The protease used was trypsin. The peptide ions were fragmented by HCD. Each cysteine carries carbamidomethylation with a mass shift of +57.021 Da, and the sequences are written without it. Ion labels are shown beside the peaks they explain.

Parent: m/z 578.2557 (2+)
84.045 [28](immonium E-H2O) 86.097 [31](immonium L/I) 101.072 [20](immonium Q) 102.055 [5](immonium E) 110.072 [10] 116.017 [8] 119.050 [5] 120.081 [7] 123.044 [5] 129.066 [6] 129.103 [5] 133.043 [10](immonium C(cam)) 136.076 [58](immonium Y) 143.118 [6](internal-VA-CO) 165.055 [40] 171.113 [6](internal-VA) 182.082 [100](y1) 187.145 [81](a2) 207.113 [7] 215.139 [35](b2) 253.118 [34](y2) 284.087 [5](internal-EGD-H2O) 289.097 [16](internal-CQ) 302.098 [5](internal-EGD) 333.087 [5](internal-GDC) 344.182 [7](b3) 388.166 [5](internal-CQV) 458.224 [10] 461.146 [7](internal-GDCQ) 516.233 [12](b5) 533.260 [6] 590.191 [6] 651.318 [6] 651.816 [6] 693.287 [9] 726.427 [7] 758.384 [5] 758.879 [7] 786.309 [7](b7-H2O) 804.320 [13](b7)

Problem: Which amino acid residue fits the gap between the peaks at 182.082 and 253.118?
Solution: They sit 71.036 apart, and that matches alanine (A) (residue mass 71.037).

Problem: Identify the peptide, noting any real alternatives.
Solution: TLEGDCQVAY
Certainty: very high, 99%

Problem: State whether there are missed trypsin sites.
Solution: No missed sites.

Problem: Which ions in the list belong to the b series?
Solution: b2, b3, b5 and b7.

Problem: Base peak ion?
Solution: The ion at m/z 182.082 is y1, corresponding to the last residue (Y), charge 1+.